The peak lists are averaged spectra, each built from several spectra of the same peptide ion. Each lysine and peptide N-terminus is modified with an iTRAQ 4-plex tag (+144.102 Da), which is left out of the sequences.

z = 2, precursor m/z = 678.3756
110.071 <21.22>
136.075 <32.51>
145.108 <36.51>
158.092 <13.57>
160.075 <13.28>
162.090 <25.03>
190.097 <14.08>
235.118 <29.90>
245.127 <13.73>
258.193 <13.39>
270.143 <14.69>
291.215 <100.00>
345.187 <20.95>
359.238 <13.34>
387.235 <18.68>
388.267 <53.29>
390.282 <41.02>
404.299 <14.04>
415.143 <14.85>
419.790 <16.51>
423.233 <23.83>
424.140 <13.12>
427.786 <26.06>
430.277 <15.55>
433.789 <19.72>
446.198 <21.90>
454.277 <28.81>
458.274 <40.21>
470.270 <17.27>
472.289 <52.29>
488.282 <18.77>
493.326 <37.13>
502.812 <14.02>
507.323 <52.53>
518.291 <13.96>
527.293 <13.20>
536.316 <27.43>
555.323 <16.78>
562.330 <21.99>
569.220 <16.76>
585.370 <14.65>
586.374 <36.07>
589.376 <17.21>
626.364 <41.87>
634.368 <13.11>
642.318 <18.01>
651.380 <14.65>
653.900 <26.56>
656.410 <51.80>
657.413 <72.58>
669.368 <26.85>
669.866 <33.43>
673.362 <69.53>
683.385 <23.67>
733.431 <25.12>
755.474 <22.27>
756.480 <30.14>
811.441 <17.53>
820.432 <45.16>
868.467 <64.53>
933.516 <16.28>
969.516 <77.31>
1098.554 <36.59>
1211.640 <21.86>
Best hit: LETGQFLTFR (99%)
Monoisotopic mass: 1354.7367 Da | Intensity explained: 33% | Cleavages seen: 7 of 9
Marked peaks: 145.11 -> intact tag, 158.09 -> y1-NH3, 258.19 -> b1, 359.24 -> a2, 387.24 -> b2, 423.23 -> y3, 470.27 -> b3-H2O, 488.28 -> b3, 527.29 -> b4-H2O, 536.32 -> y4, 669.37 -> p-H2O++, 669.87 -> p-NH3++, 673.36 -> b5, 683.39 -> y5, 811.44 -> y6, 820.43 -> b6, 868.47 -> y7, 933.52 -> b7, 969.52 -> y8, 1098.55 -> y9

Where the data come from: Organism(s): Plasmodium falciparum. These are HCD spectra.